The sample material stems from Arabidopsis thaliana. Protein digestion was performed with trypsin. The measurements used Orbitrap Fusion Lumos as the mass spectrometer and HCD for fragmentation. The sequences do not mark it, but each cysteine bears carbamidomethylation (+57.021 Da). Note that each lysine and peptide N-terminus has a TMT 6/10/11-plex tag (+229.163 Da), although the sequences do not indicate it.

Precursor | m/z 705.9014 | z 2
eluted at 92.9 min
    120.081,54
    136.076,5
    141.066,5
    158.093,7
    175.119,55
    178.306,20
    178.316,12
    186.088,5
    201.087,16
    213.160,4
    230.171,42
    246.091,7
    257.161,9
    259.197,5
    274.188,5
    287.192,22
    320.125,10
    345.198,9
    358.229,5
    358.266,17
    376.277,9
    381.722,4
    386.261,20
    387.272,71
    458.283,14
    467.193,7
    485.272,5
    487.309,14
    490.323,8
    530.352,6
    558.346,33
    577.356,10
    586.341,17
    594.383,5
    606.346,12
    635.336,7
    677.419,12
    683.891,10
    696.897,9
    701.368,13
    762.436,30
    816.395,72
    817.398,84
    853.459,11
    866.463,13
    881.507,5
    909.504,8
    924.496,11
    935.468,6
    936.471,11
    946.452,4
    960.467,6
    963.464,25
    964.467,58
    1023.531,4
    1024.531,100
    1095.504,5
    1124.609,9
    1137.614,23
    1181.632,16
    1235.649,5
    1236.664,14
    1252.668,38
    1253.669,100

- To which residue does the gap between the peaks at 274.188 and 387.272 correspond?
  The distance between the peaks is 113.084, which fits the residue mass of leucine or isoleucine (L/I), 113.084.

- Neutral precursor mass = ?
  1409.788 Da. Working: subtract the proton mass 1.00728 from the m/z, then multiply by 2.

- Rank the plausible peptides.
  1. GVTAFGFDLVR, probability 99%

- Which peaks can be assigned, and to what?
  175.12,y(1)
274.19,y(2)
387.27,y(3)
853.46,y(7)
924.50,y(8)
1124.61,y(10)
287.19,b(1)
386.26,b(2)
487.31,b(3)
558.35,b(4)
762.44,b(6)
909.50,b(7)
1024.53,b(8)
1137.61,b(9)
158.09,y(1)-NH3
257.16,y(2)-NH3
485.27,y(4)-NH3
259.20,a(1)
358.27,a(2)
530.35,a(4)
881.51,a(7)
696.90,precursor-H2O^2+
213.16,int LV
320.13,int GFD
467.19,int FGFD
120.08,immonium F
230.17,whole tag

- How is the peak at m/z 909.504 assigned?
  m/z 909.504: b(7), the first 7 residues (GVTAFGF), charge 1+.

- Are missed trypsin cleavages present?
  Missed cleavages: none.

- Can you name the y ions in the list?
  y1, y2, y3, y7, y8 and y10.